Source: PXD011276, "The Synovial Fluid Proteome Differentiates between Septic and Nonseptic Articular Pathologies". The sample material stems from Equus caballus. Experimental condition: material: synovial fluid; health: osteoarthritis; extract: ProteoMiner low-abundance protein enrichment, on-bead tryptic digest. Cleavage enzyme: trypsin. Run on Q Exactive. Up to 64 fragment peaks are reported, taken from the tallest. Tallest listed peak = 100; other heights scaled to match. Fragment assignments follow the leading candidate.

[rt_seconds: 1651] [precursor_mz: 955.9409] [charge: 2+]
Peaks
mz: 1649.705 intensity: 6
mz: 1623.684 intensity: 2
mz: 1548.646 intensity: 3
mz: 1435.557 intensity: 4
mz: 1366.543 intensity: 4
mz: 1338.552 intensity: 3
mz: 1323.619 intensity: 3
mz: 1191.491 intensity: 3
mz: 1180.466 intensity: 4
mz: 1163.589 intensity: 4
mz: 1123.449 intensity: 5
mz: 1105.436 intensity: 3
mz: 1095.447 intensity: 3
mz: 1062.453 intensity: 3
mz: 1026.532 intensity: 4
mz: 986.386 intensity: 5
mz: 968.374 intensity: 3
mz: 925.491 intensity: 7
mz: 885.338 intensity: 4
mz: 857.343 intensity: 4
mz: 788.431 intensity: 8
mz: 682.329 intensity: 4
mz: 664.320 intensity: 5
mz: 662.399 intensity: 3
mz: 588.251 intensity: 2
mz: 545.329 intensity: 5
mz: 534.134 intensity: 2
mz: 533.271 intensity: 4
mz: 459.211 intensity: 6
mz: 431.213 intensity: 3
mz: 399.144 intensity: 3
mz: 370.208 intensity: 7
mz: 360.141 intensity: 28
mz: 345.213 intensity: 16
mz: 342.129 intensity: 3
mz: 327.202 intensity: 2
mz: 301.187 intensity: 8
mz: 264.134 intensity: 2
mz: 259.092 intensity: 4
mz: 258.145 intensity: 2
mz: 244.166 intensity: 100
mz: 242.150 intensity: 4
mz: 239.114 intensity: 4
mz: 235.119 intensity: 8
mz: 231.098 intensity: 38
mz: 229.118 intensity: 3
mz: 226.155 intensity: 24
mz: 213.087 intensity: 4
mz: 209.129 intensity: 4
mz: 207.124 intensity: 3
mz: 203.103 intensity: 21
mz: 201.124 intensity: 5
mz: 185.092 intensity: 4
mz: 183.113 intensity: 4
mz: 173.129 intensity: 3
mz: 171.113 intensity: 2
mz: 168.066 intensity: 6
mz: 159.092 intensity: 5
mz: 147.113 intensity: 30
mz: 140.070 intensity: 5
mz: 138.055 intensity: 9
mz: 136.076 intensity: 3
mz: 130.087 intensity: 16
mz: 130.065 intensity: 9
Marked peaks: y1-NH3+ at 130.087 | y1+ at 147.113 | W immonium at 159.092 | int SL-CO at 173.129 | int SL-H2O at 183.113 | int SL at 201.124 | a2+ at 203.103 | b2-H2O+ at 213.087 | y2-H2O+ at 226.155 | int EV at 229.118 | b2+ at 231.098 | int HT at 239.114 | y2+ at 244.166 | int EE at 259.092 | y3-H2O+ at 327.202 | b3-H2O+ at 342.129 | y3+ at 345.213 | b3+ at 360.141 | int C(+57.02)HT at 399.144 | a4+ at 431.213 | b4+ at 459.211 | y5+ at 545.329 | b5+ at 588.251 | y7+ at 788.431 | a7+ at 857.343 | b7+ at 885.338 | y8+ at 925.491 | b8-H2O+ at 968.374 | b8+ at 986.386 | y9+ at 1026.532 | a9+ at 1095.447 | b9-H2O+ at 1105.436 | b9+ at 1123.449 | y10+ at 1163.589 | b10+ at 1180.466 | y11+ at 1323.619 | a11+ at 1338.552 | b11+ at 1366.543 | b12-H2O+ at 1435.557 | b13-H2O+ at 1548.646 | b14-H2O+ at 1649.705
Peptide call: TEEVEC(+57.02)HTHGWSLTPK
Estimated probability: 99%
Chemical formula: C82H123N23O28S | Theoretical neutral mass: 1909.8629 Da | Share of listed intensity explained: 80% | Bonds covered: 13 of 15 | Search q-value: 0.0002 | Protein: Coagulation factor XIII B chain (F13B, A0A9L0S2P1) | Location: 246-261 | Taxon: Equus caballus | Precursor neutral mass: 1909.867 Da | Residues whose order the peaks leave open: T1-E2, S12-L13